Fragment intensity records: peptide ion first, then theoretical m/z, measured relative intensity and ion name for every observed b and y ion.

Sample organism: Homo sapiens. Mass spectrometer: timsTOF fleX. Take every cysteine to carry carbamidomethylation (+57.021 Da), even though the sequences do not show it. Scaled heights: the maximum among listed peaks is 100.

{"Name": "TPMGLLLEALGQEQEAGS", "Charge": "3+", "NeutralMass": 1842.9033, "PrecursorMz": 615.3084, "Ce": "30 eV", "peaks": {"855.464": [45, "b8"], "926.502": [36, "b9"], "989.453": [100, "y10"], "1039.586": [52, "b10"], "1096.607": [79, "b11"]}}

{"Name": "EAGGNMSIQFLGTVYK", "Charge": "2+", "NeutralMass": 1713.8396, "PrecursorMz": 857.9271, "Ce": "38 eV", "peaks": {"827.466": [38, "y7"], "955.525": [74, "y8"], "1035.456": [20, "b10"], "1068.609": [94, "y9"], "1148.541": [52, "b11"], "1155.641": [88, "y10"], "1286.681": [100, "y11"], "1405.678": [15, "b14"]}}

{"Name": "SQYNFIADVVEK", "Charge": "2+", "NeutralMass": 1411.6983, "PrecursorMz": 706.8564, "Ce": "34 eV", "peaks": {"920.509": [26, "y8"], "939.421": [12, "b8"], "1034.552": [100, "y9"], "1038.489": [34, "b9"], "1137.557": [23, "b10"], "1197.615": [7, "y10"]}}

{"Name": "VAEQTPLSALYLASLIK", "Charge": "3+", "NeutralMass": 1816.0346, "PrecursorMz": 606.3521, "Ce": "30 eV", "peaks": {"826.430": [94, "b8"], "897.468": [100, "b9"], "920.582": [51, "y8"], "991.619": [39, "y9"], "1010.552": [60, "b10"], "1078.651": [96, "y10"], "1173.615": [63, "b11"]}}

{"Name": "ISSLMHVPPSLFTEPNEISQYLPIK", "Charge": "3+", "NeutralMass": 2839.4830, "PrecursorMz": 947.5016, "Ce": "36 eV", "peaks": {"651.359": [32, "y11 2+"], "770.397": [100, "b14 2+"], "839.938": [51, "y14 2+"], "848.488": [12, "y7"], "865.460": [51, "b8"], "875.945": [52, "b16 2+"], "940.467": [67, "b17 2+"], "961.572": [37, "y8"], "988.522": [27, "y17 2+"], "997.009": [65, "b18 2+"], "1037.049": [58, "y18 2+"], "1049.545": [31, "b10"], "1090.614": [62, "y9"], "1242.628": [31, "b22 2+"]}}

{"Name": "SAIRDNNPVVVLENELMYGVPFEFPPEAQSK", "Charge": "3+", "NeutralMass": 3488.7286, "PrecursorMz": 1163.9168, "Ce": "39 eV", "peaks": {"882.468": [71, "b16 2+"], "903.457": [22, "y8"], "947.988": [100, "b17 2+"], "967.496": [41, "b9"], "1029.520": [97, "b18 2+"], "1058.031": [36, "b19 2+"], "1066.564": [16, "b10"], "1107.565": [86, "b20 2+"], "1165.632": [78, "b11"], "1276.621": [62, "y11"], "1278.716": [49, "b12"]}}

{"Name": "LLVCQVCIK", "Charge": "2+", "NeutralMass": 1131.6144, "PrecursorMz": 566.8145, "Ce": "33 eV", "peaks": {"486.274": [88, "b4"], "647.354": [18, "y5"], "807.385": [70, "y6"], "873.432": [55, "b7"], "906.454": [100, "y7"], "1019.538": [93, "y8"]}}